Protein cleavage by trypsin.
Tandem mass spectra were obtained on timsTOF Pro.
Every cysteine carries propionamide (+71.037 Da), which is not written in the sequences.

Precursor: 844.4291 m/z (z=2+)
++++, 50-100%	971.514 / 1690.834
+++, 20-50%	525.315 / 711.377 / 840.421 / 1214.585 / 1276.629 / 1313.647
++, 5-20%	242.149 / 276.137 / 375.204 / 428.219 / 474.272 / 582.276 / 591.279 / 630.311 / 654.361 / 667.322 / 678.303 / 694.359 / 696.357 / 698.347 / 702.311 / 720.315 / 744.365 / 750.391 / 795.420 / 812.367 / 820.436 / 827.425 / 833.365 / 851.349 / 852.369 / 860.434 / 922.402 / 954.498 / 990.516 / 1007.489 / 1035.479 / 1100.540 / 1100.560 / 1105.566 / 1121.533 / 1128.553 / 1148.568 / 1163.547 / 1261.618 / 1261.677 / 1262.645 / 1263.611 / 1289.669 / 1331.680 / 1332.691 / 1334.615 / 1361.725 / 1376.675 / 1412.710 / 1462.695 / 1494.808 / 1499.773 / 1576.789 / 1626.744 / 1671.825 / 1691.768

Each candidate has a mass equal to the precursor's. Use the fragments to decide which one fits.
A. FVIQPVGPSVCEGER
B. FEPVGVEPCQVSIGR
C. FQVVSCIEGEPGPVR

C

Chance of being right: 99%
Labelled peaks:
y12: 1313.65
y11: 1214.59
y8: 840.42
y7: 711.38
y5: 525.32
b3: 375.20
b10: 1163.55
b2: 276.14
y13-NH3 2+: 698.35
b4: 474.27
y6: 654.36
y13: 1412.71
y7-NH3: 694.36